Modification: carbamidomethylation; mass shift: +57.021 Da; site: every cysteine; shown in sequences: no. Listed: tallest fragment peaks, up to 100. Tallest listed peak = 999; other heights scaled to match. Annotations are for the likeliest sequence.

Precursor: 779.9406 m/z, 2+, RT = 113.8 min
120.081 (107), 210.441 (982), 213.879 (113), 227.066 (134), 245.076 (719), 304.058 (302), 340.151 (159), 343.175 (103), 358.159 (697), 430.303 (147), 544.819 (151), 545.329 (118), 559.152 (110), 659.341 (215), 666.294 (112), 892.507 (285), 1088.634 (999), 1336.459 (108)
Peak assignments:
- 120.08: imm F
- 227.07: b2-H2O
- 245.08: b2
- 340.15: b3-H2O
- 358.16: b3
- 430.30: y4
- 544.82: y10++
- 659.34: int PVFSEV
- 892.51: y8
- 1088.63: y10
Peptide: EDLIPVFSEVLGIK
Probability correct: 90%
PTMs: none
Molecular formula: C73H119N15O22
Precursor error: +0.8 ppm
Matched intensity: 65%
Cleavages seen: 5 of 13
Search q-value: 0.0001
Source protein: Serpin (Serine proteinase inhibitor) superfamily protein (TGME49_246130, A0A125YIR4)
Position in protein: 319-332
Organism: Toxoplasma gondii

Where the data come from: Taxonomy: Toxoplasma gondii. The study characterizes a predicted protein phosphatase 2A complex (PP2A-2) and Daughter Cell Scaffold proteins needed for cytokinetic abscission in Toxoplasma gondii tachyzoites. Co-immunoprecipitation of epitope-tagged PP2A-A2 (myc) and PP2A-C2 (Ty) from conditional knockdown strains, with the parental DiCre strain as control, was analysed by mass spectrometry to find interacting partners, in one biological replicate; the soluble input fraction was also analysed. The digest was prepared with trypsin. The mass spectrometer used for acquisition was Q Exactive HF.